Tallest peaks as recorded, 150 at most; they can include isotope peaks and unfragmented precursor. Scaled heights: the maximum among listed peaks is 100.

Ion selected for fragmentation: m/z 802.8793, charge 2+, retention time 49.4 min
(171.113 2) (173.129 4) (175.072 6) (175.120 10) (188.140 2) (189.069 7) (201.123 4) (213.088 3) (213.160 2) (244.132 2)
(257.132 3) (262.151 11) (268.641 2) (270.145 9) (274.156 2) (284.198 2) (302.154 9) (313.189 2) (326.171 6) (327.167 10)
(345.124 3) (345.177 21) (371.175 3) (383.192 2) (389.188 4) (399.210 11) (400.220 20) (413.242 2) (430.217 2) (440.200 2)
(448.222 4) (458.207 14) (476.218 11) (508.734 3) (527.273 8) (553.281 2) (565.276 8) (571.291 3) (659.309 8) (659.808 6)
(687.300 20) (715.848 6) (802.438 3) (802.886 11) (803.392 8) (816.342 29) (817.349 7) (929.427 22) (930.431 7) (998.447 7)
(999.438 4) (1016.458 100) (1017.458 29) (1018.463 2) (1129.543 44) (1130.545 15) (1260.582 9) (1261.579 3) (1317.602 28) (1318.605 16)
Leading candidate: SSIGMISLEC(cam)QHSR
P(correct): 0.99
Modified residues: carbamidomethylation on C10; Chemical formula: C64H109N21O23S2; Monoisotopic mass: 1603.7447 Da; Precursor error: -0.4 ppm; Matched intensity: 88%; From protein: Methionine synthase (B12-independent) (Pden_1355, A1B1R3); Species: Paracoccus denitrificans; Residues the ladder does not order: none
Peak labels: 175.120 y1 | 262.151 y2 | 399.210 y3 | 527.273 y4 | 687.300 y5 | 816.342 y6 | 929.427 y7 | 1016.458 y8 | 508.734 y8^2 | 1129.543 y9 | 565.276 y9^2 | 1260.582 y10 | 1317.602 y11 | 659.309 y11^2 | 715.848 y12^2 | 175.072 b2 | 345.177 b4 | 476.218 b5 | 998.447 y8-18 | 270.145 b3-18 | 327.167 b4-18 | 458.207 b5-18 | 571.291 b6-18 | 448.222 a5 | 802.886 parent^2 | 171.113 internal IG | 173.129 internal SI-28 | 189.069 internal GM | 201.123 internal SI | 302.154 internal IGM | 389.188 internal SIGM | 659.808 y11^2 isotope | 803.392 parent^2 isotope | 817.349 y6 isotope | 930.431 y7 isotope | 1017.458 y8 isotope | 1018.463 y8 2nd isotope | 1130.545 y9 isotope | 1261.579 y10 isotope | 1318.605 y11 isotope

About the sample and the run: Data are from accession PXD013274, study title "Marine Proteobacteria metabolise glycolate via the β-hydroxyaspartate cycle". Organism: Paracoccus denitrificans PD1222. The sample: strain: PD1222; material: cells; time: mid-exponential phase; extract: SDS lysate, tryptic peptides (SP3). The sample was digested using trypsin. The peptides were measured on Q Exactive.